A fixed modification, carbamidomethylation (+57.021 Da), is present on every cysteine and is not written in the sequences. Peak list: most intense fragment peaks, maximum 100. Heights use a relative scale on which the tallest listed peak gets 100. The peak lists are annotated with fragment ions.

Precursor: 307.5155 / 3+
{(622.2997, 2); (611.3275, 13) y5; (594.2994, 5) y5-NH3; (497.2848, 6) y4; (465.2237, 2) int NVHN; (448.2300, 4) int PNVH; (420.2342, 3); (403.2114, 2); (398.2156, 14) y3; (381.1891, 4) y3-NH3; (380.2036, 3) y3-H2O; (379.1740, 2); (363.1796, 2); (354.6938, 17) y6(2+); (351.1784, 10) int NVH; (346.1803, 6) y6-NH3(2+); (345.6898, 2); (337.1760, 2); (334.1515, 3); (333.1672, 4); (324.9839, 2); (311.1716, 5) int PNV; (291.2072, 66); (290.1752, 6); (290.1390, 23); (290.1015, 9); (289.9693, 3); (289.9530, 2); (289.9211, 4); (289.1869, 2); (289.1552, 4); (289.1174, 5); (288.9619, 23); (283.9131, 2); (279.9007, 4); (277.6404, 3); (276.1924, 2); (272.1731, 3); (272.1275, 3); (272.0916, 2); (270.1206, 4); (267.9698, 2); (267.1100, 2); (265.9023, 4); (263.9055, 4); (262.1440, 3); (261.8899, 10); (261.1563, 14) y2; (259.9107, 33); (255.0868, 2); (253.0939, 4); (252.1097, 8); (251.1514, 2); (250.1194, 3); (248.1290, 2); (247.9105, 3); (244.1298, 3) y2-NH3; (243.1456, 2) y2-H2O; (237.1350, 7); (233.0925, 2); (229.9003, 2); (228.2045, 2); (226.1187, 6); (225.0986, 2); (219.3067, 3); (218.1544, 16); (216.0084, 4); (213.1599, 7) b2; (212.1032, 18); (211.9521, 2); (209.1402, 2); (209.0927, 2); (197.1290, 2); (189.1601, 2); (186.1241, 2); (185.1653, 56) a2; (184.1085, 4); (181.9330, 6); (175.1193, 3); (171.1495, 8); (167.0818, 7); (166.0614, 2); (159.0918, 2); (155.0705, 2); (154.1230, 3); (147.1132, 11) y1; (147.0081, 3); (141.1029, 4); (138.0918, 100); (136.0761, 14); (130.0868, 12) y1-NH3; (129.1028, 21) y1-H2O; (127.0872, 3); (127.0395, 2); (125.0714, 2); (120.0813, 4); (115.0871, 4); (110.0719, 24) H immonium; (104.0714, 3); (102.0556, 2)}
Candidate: VIPNVHNK (confidence 99%)
Mods: none; Formula: C41H69N13O11; Calculated monoisotopic mass: 919.5240 Da; Precursor mass error: +0.8 ppm; Intensity explained: 31%; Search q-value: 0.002; Organism: Homo sapiens; Neutral mass: 919.525 Da; Order not shown by the fragments: V1-I2

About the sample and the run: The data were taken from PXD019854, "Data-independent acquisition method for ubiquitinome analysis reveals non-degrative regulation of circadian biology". The biological material was derived from Homo sapiens. Experimental condition: strain: U2OS; material: cells; treatment: MG132 (proteasome inhibitor); dose: 10 µM; time: 4 h; medium: DMEM with 10% fetal bovine serum; extract: diGly (K-ε-GG) antibody enrichment; fraction: pool P2. For digestion, trypsin was used. Acquired on Q Exactive with HCD.